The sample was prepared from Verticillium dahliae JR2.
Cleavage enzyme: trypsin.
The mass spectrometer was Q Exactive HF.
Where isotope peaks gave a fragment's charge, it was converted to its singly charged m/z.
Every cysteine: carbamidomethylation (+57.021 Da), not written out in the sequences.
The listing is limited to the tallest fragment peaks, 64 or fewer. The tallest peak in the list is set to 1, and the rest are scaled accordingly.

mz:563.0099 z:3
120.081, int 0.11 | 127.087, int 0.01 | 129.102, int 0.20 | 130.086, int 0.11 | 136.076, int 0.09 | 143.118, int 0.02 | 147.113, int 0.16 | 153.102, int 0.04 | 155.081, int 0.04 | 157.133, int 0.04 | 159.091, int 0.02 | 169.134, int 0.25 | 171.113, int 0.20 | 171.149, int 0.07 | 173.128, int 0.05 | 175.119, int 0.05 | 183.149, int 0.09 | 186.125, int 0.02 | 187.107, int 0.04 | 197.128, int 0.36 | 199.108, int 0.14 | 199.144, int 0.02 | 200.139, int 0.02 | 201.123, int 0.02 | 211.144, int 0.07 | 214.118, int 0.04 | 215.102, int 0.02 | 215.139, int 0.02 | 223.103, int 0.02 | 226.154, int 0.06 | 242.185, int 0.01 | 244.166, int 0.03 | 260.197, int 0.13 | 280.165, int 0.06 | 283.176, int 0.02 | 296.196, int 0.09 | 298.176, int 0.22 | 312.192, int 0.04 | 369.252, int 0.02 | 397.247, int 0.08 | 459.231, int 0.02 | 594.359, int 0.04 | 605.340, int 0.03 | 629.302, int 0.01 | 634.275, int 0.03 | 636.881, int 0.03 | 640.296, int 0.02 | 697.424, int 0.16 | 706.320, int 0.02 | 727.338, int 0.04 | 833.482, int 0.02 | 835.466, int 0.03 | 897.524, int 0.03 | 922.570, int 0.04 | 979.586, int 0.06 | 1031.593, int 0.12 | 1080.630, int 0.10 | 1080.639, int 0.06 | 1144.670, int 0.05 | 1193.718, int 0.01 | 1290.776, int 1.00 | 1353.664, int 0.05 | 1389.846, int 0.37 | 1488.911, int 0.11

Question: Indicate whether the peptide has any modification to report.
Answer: No.

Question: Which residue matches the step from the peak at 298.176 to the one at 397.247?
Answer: Gap 99.071: valine (V), residue mass 99.068.

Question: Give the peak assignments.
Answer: 147.113 = y1; 260.197 = y2; 697.424 = y7; 922.570 = y9; 979.586 = y10; 1080.639 = y11; 1193.718 = y12; 1290.776 = y13; 1389.846 = y14; 1488.911 = y15; 199.108 = b2; 298.176 = b3; 397.247 = b4; 129.102 = y1-H2O; 130.086 = y1-NH3; 242.185 = y2-H2O; 636.881 = y13-H2O^2; 280.165 = b3-H2O; 171.113 = a2; 127.087 = int. GP-CO; 155.081 = int. GP; 169.134 = int. PV-CO; 171.149 = int. VV-CO; 183.149 = int. PL-CO; 197.128 = int. PV; 199.144 = int. VV; 211.144 = int. PL; 215.139 = int. LT; 226.154 = int. PK; 283.176 = int. GPK; 296.196 = int. PVV; 312.192 = int. PLT; 594.359 = int. PLTGPK

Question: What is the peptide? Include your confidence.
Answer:
1. TPVVPLTGPKPSGPVLK (0.99)

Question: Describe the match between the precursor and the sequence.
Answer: That is an error of -0.1 ppm, since the calculated m/z is 563.0099.